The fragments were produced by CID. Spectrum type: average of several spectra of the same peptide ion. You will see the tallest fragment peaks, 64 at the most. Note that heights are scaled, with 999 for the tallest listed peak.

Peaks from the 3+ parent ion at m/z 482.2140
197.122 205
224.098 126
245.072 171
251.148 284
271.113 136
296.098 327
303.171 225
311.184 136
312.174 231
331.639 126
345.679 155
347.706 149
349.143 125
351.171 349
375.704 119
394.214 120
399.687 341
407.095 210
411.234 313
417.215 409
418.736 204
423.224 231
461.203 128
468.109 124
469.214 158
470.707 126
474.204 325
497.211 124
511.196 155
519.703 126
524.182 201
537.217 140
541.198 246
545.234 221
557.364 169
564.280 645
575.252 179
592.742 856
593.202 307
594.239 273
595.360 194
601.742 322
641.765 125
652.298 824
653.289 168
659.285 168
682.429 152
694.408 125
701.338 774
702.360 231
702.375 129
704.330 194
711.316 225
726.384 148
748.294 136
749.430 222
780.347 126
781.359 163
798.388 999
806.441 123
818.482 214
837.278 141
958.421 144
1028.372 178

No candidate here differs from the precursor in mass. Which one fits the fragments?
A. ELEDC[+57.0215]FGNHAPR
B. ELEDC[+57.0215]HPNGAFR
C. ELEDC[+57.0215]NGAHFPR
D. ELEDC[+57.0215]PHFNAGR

Select D (ELEDC[+57.0215]PHFNAGR).

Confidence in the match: 99%
Fragment matches:
798.388	y_7
592.742	y_10-H2O++
701.338	y_6
564.280	y_5
417.215	y_4
351.171	y_6++
601.742	y_10++
303.171	y_3
781.359	y_7-NH3
958.421	y_8
537.217	y_9++